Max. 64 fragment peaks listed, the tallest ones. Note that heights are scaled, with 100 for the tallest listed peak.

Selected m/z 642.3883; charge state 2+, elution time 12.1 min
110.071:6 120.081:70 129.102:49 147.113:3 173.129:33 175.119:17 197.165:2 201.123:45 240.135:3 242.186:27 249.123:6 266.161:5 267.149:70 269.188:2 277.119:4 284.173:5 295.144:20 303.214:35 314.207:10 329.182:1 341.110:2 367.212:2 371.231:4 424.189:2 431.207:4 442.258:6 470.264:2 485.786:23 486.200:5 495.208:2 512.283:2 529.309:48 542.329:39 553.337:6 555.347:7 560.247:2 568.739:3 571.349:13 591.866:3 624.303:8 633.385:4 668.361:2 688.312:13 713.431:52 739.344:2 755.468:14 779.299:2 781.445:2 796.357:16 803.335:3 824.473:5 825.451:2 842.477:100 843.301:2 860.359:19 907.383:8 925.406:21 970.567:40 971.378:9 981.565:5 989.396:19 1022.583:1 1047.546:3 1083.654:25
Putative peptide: TVLKEAIPEKR (0.99)
Mods: none; Theoretical neutral mass: 1282.7609 Da; Precursor mass error: +0.9 ppm; Intensity explained: 57%; Bonds covered: 8 of 10; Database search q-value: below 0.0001; Source protein: Citrate synthase (SMACR_05990, A0A8S8ZT26); Precursor neutral mass: 1282.762 Da; Order taken from the database: A6-I7, P8-E9
Explained peaks:
y1	175.119
y2	303.214
y4	529.309
y6	713.431
y7	842.477
y8	970.567
y8^2	485.786
y9	1083.654
y9^2	542.329
y10^2	591.866
b2	201.123
b3	314.207
b5	571.349
b7	755.468
b9	981.565
y4-NH3	512.283
y7-NH3	825.451
b5-H2O	553.337
a2	173.129
parent-H2O^2	633.385
LK internal	242.186
KEA internal	329.182
LKE internal	371.231
Probably co-isolated: FFEGNGAEM(ox)HK, 2+, precursor 641.78. Ions: y1 147.113, y2 284.173, b2 295.144, b3 424.189, y3 431.207, y4 560.247, y6 688.312

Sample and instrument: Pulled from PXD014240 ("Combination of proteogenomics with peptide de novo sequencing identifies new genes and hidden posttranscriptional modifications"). Sample source (organism): Sordaria macrospora. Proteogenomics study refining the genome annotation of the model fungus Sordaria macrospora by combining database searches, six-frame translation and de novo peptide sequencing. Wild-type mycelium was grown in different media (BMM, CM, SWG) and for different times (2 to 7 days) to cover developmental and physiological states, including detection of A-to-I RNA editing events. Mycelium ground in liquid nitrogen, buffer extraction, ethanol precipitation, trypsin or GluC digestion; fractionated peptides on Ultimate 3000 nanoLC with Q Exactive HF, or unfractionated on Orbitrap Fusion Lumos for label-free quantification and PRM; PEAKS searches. Conditions of this sample: strain: R19027 (wild type); genotype: wild type; genome: PRJNA391581; material: mycelium; time: 7 days; medium: BMM liquid medium; method: trypsin digestion, pH 8. The digestion used trypsin.